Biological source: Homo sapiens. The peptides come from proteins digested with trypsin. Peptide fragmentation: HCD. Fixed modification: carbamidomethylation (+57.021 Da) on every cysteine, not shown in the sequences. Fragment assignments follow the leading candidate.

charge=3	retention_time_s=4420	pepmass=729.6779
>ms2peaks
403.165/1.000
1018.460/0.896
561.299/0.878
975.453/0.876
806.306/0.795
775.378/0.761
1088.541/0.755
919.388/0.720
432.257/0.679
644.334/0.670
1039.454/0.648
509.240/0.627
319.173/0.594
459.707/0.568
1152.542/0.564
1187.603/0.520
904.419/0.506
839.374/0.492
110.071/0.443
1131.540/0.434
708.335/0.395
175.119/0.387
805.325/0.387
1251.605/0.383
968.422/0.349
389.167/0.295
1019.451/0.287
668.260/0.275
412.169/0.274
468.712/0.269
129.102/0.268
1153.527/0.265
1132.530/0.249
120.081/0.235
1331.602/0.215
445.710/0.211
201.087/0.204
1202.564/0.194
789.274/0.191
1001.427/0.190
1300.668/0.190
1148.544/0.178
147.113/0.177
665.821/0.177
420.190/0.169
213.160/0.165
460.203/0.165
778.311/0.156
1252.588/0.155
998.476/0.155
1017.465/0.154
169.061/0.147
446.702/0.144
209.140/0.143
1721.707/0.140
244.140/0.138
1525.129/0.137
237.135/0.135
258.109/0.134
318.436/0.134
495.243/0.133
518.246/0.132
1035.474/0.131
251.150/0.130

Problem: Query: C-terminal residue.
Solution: Arginine (R).

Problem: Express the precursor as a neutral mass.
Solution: 2186.012 Da, calculated as (m/z − 1.00728) × 3.

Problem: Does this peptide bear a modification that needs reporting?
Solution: Yes, it is modified: oxidation on M14.

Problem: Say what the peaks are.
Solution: [(175.119, "y1"), (319.173, "y3"), (432.257, "y4"), (561.299, "y5"), (708.335, "y6"), (839.374, "y7"), (420.190, "y7 2+"), (968.422, "y8"), (1039.454, "y9"), (1152.542, "y10"), (1251.605, "y11"), (412.169, "b7 2+"), (468.712, "b8 2+"), (1035.474, "b9"), (518.246, "b9 2+"), (244.140, "y2-H2O"), (644.334, "y6-CH4SO"), (775.378, "y7-CH4SO"), (904.419, "y8-CH4SO"), (975.453, "y9-CH4SO"), (1088.541, "y10-CH4SO"), (1187.603, "y11-CH4SO"), (169.061, "b2-NH3"), (668.260, "b6-H2O"), (805.325, "b7-H2O"), (806.306, "b7-NH3"), (403.165, "b7-H2O 2+"), (919.388, "b8-NH3"), (459.707, "b8-H2O 2+"), (460.203, "b8-NH3 2+"), (1017.465, "b9-H2O"), (1018.460, "b9-NH3"), (509.240, "b9-H2O 2+"), (1131.540, "b10-NH3"), (665.821, "b12-H2O 2+"), (201.087, "internal AE"), (213.160, "internal LV"), (251.150, "internal HL"), (258.109, "internal QE"), (110.071, "imm(H)")]

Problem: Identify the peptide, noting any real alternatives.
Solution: QGENQEHLVIAEMM(ox)ELGSR
P(correct): 98%

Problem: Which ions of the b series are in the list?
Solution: b7, b8 and b9.

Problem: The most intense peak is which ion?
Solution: The m/z 403.165 peak is b7-H2O 2+, meaning the first 7 residues (QGENQEH), charge 2+ after loss of water.